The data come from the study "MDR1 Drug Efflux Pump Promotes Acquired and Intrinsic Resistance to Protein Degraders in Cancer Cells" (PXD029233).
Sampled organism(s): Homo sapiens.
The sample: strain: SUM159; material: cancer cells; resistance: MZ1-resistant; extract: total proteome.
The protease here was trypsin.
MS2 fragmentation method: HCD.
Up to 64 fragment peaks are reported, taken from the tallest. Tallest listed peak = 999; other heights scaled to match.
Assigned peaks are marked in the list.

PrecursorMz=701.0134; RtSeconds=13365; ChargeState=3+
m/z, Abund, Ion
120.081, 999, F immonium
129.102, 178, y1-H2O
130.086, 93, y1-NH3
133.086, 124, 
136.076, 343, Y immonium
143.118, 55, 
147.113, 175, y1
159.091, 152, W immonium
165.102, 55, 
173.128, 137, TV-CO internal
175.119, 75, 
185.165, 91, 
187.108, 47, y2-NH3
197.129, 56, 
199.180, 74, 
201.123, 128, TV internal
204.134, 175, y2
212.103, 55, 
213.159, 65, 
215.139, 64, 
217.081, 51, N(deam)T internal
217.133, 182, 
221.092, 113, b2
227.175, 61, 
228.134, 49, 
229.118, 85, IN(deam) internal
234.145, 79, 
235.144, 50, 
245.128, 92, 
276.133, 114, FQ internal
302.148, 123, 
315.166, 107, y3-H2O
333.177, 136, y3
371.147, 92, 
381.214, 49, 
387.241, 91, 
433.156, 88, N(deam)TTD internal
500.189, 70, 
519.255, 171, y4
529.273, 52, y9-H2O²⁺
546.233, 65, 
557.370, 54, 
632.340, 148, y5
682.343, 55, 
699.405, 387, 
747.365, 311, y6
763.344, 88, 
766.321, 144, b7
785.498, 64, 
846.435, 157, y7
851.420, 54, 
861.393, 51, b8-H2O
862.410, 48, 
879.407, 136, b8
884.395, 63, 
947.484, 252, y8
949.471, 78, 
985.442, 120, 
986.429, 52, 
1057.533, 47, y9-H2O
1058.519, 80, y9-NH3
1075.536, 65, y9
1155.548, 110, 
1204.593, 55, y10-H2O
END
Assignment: YGIN(deam)TTDIFQTVDLWEGK
Confidence in the match: 90%
Calculated monoisotopic mass: 2100.0052 Da
Share of listed intensity explained: 62%
Bond coverage: 12 of 17
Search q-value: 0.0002
Source protein: Transgelin-2 (TAGLN2, P37802)
Protein's organism: Homo sapiens
Observed mass: 2100.018 Da